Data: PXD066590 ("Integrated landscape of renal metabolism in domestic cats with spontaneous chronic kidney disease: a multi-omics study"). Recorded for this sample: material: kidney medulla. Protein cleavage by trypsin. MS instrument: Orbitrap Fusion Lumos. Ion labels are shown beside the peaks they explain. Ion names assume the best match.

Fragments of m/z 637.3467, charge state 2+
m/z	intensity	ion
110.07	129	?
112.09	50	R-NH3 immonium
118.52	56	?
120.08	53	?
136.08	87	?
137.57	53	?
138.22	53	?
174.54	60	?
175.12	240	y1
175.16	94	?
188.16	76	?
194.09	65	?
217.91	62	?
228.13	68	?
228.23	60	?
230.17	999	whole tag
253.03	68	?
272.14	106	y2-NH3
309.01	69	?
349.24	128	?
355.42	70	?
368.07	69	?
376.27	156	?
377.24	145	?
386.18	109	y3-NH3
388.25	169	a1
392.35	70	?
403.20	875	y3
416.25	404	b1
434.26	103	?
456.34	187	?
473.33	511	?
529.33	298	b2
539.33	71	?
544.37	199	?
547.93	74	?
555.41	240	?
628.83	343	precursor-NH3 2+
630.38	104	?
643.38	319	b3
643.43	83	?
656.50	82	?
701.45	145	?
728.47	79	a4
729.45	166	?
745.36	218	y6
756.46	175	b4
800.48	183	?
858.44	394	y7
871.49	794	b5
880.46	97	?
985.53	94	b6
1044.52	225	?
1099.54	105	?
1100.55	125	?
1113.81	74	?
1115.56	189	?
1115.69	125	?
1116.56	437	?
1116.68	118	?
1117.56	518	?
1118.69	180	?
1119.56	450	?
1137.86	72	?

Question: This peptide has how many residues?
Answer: Its length is 8 residues.

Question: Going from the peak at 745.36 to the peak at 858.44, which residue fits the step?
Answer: The residue matching the gap of 113.08 is leucine or isoleucine (L/I), residue mass 113.08.

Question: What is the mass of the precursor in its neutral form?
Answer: 1272.679 Da, calculated as (m/z − 1.00728) × 2.

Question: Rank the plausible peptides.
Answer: [+229.1629]-WINLDNNR, probability 0.99